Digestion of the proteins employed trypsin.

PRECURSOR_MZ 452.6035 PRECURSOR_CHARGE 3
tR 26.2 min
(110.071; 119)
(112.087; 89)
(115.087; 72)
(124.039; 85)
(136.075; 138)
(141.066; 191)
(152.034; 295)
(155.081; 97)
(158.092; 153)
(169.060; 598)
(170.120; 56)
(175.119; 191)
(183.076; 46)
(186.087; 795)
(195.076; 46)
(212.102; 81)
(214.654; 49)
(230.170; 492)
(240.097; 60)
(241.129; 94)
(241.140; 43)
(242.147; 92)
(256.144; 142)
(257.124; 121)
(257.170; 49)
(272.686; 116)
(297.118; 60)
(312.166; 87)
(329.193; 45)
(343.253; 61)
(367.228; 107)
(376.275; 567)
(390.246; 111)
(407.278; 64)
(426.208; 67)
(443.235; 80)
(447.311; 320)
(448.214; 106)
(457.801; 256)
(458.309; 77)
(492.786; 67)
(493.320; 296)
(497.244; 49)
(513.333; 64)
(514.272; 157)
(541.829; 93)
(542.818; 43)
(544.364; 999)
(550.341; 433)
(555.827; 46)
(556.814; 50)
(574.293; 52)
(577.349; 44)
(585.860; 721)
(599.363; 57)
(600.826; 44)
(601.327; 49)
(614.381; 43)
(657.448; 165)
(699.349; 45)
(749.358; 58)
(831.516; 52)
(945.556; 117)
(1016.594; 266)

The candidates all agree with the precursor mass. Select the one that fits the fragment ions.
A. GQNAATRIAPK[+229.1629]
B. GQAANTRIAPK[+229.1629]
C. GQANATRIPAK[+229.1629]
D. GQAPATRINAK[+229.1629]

Select C (GQANATRIPAK[+229.1629]). Matches among the b and y ions: 10 for A, 11 for B, 13 for C and 6 for D.

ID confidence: 0.99
Peak labels:
y3+	544.364
b2+	186.087
y9++	585.860
b2-NH3+	169.060
y1+	376.275
whole tag	230.170
y8++	550.341
y2+	447.311
y7++	493.320
y6++	457.801
y4+	657.448
a2+	158.092
b3+	257.124
y3++	272.686
y8+++	367.228
y8-NH3++	541.829
imm(R-NH3)	112.087
int NATR	443.235
y5++	407.278
b3-NH3+	240.097
b7+	699.349
int ATR	329.193
y9-NH3++	577.349